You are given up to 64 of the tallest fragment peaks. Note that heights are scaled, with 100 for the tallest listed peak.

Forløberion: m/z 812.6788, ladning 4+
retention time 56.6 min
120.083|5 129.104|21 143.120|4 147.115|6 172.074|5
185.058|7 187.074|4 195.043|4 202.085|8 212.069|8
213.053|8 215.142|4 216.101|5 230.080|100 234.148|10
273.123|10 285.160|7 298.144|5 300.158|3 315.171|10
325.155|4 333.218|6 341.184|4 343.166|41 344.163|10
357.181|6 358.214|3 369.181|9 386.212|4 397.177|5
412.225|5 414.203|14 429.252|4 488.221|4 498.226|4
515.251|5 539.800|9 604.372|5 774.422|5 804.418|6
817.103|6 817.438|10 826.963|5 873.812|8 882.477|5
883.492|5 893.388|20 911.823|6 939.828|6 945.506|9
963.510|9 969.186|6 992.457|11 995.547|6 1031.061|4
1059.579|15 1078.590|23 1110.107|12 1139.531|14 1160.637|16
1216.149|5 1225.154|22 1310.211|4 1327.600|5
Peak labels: y1 +K 147.115 | y2 +S 234.148 | y3 +V 333.218 | y6 +ATV 604.372 | y8 +YD 882.477 | y10 +PV 1078.590 | y10++ 539.800 | y15++ 826.963 | y16++ +I 883.492 | y18++ +SH 995.547 | y19++ +A 1031.061 | y20++ +G 1059.579 | y21++ +T 1110.107 | y22++ +T 1160.637 | y23++ +E 1225.154 | y23+++ 817.103 | y25++ +GI 1310.211 | y25+++ 873.812 | y26+++ +N 911.823 | y27+++ +T 945.506 | y28+++ +A 969.186 | b2 +DN 230.080 | b3 +L 343.166 | b4 +A 414.203 | b5 +T 515.251 | y1-H2O 129.104 | y23-H2O++ 1216.149 | b2-H2O 212.069 | b2-NH3 213.053 | b3-H2O 325.155 | b4-NH3 397.177 | b5-NH3 498.226 | a2 202.085 | a3 315.171 | a4 386.212 | internal NG 172.074 | internal EG 187.074 | internal TN 216.101 | internal TNG 273.123 | internal NGI 285.160 | internal GIE 300.158 | internal ATNG 344.163 | imm(F) 120.083 | y23+++ isotope 817.438
Ranking:
#1 DNLATNGIETTGASHILEGFKPVYDATVVSK | 0.99
Modifications: none
Chemical formula: C143H227N37O49
Calculated monoisotopic mass: 3246.6408 Da
Error: +13.9 ppm
Explained intensity: 78%
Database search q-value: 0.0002
Measured neutral mass: 3246.686 Da
Residues the ladder does not order: D1-N2, G7-I8, S14-H15, L17-K21, P22-V23, Y24-D25, A26-V28

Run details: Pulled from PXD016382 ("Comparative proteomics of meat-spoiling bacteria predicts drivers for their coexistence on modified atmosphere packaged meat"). Enzyme: trypsin. Mass spectrometer: Q Exactive HF-X. Fragmentation method: HCD.